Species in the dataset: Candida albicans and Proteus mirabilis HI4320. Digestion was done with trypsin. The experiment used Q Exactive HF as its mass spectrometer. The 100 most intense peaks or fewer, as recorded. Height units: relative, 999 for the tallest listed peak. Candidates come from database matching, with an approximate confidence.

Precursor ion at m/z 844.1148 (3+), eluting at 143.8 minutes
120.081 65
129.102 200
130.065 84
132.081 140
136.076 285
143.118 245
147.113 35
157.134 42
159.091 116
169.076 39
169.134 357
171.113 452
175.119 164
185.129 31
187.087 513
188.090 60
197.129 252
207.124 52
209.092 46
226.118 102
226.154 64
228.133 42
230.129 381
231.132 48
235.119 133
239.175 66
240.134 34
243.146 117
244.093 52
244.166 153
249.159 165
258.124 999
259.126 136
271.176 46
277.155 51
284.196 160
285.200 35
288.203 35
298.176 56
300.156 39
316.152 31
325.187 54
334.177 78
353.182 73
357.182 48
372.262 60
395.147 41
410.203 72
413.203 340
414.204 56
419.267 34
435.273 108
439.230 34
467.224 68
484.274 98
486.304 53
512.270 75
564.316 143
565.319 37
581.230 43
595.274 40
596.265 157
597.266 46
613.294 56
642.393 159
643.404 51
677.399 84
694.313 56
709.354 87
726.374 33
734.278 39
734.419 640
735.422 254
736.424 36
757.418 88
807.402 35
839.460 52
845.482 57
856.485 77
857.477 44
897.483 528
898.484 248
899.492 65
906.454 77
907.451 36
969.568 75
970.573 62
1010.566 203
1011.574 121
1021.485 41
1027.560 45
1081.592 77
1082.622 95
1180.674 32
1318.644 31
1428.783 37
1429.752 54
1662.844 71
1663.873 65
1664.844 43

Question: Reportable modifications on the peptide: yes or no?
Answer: Yes. Reportable: carbamidomethylation on C11.

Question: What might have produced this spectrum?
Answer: AWVPVTDVPHC(cam)WLLVDGVNKPK
Confidence: near certain, 98%

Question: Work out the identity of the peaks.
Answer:
- y1, 147.113
- y2, 244.166
- y3, 372.262
- y4, 486.304
- y6, 642.393
- y7, 757.418
- y8, 856.485
- y9, 969.568
- y12, 1428.783
- b2, 258.124
- y1-18, 129.102
- y2-18, 226.154
- y8-17, 839.460
- a2, 230.129
- internal PVT, 298.176
- internal VTD, 316.152
- internal PHC(cam), 395.147
- internal PVTD, 413.203
- internal PVTDV, 512.270
- internal PHC(cam)W, 581.230
- internal PHC(cam)WL, 694.313
- internal PHC(cam)WLL, 807.402
- W immonium, 159.091
- a2 isotope, 231.132
- b2 isotope, 259.126
- internal PVTD isotope, 414.204
- y9 isotope, 970.573

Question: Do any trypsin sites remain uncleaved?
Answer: No site was missed.

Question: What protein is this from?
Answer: Xaa-Pro dipeptidase (pepQ, B4EWE3, Proteus mirabilis), residues 58 to 79.

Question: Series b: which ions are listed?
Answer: b2.

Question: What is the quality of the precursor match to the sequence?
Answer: That is an error of +0.9 ppm, since the calculated m/z is 844.1140.